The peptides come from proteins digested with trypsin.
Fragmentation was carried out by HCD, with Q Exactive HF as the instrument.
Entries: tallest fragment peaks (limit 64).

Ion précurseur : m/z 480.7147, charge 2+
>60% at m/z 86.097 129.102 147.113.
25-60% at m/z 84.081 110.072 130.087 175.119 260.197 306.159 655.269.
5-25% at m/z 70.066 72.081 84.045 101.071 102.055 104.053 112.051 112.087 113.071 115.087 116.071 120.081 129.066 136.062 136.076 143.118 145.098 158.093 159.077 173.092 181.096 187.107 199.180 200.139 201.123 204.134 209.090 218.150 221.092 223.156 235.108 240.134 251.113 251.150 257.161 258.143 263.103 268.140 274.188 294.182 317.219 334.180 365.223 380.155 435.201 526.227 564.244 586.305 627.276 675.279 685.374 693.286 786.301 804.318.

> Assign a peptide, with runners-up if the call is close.
[Gln->pyro-Glu]-QREEEMR [secure]

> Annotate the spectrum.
{"y1": 175.12, "y2": 306.16, "b5": 655.27, "y1-NH3": 158.09, "Imm-E": 102.06, "Imm-R-NH3": 112.09, "Imm-Q": 101.07, "a1": 84.05, "y5": 693.29, "y3": 435.20, "b2": 268.14, "b2-NH3": 251.11, "a5": 627.28, "Imm-M": 104.05, "b4": 526.23, "y4": 564.24, "y5-H2O": 675.28, "b3-NH3": 380.16}

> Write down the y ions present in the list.
y1, y2, y3, y4 and y5.